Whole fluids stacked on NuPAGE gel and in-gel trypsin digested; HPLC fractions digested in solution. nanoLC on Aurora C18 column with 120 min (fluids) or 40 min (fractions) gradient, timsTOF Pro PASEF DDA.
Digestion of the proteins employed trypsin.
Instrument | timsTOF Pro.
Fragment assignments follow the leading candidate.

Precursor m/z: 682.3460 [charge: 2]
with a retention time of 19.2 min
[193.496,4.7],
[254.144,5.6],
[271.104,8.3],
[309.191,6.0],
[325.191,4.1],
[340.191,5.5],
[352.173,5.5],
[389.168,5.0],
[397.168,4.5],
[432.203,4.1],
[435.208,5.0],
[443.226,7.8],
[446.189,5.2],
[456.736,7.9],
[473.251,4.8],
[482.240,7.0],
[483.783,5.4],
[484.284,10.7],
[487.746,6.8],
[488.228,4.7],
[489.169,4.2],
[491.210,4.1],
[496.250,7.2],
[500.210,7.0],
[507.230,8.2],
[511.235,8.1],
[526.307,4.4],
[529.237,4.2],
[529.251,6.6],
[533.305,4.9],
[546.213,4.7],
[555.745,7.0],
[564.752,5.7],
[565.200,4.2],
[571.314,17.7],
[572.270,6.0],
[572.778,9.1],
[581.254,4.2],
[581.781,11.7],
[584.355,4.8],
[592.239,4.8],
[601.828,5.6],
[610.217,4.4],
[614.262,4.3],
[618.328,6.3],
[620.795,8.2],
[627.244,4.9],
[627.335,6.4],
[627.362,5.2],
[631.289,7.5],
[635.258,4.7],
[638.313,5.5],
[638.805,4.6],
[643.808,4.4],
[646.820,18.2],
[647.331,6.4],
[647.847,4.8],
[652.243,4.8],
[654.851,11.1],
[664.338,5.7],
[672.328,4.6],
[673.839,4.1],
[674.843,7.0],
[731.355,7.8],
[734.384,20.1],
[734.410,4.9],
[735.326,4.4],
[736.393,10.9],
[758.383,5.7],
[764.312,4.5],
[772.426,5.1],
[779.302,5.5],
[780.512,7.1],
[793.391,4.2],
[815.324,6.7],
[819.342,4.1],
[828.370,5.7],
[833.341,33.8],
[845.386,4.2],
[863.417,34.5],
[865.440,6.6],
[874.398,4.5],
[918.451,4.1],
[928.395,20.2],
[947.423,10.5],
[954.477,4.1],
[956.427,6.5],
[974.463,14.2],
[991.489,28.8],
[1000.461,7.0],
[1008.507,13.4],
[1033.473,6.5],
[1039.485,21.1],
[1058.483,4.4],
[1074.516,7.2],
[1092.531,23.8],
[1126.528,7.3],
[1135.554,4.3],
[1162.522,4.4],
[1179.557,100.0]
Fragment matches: y4 at 484.284, y5 at 571.314, y6 at 734.384, y7 at 863.417, y8 at 991.489, y8²⁺ at 496.250, y9 at 1092.531, y10 at 1179.557, y11²⁺ at 646.820, y8-NH3 at 974.463, y9-H2O at 1074.516, y10-NH3 at 1162.522, y10-NH3²⁺ at 581.781, y11-NH3²⁺ at 638.313, b3-H2O at 254.144, precursor-NH3²⁺ at 673.839, internal STQE at 446.189
Proposed sequence: AISTQEYSHISK
Estimated probability: 99%
Modified residues: none
Theoretical neutral mass: 1362.6779 Da
Mass error: -0.4 ppm
Explained intensity: 37%
Order taken from the database: H9-K12